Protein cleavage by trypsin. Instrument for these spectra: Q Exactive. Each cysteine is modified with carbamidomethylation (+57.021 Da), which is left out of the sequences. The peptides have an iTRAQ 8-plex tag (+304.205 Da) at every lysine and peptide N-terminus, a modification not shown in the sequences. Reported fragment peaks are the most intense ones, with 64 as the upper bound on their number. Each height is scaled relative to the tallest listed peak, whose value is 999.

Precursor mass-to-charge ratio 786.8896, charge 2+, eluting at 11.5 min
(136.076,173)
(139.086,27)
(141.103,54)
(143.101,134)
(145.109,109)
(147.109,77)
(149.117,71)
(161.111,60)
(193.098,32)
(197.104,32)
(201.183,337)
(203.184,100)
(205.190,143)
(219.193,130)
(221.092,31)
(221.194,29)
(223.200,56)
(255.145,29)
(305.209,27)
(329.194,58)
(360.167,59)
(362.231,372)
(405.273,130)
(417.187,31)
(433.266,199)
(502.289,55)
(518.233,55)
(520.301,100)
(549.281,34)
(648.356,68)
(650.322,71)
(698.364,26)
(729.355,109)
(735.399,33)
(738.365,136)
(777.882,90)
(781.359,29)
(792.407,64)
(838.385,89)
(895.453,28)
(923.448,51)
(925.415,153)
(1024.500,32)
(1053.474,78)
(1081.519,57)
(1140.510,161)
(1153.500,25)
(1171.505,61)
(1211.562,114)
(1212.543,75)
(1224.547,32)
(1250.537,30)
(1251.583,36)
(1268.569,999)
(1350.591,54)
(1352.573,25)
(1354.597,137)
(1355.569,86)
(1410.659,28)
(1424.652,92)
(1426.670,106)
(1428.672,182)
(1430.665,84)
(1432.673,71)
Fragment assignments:
| m/z | ion |
|---|---|
| 136.076 | Imm-Y |
| 255.145 | y2-NH3 |
| 305.209 | intact tag |
| 329.194 | y3 |
| 362.231 | b1 |
| 405.273 | a2 |
| 433.266 | b2 |
| 502.289 | b3-H2O |
| 518.233 | y10-H2O^2 |
| 520.301 | b3 |
| 549.281 | y5 |
| 648.356 | b4 |
| 650.322 | y6 |
| 729.355 | b12^2 |
| 777.882 | p-H2O^2 |
| 895.453 | a7 |
| 923.448 | b7 |
| 925.415 | y9 |
| 1024.500 | b8 |
| 1053.474 | y10 |
| 1081.519 | b9 |
| 1140.510 | y11 |
| 1211.562 | y12 |
Best match: GASQAGM[Oxidation]TGYGRP [confident]
Mods: oxidation on M7
Calculated monoisotopic mass: 1571.7669 Da
Precursor mass error: -1.4 ppm
Cleavages seen: 9 of 12
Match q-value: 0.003
Residues the ladder does not order: A5-M7, G11-R12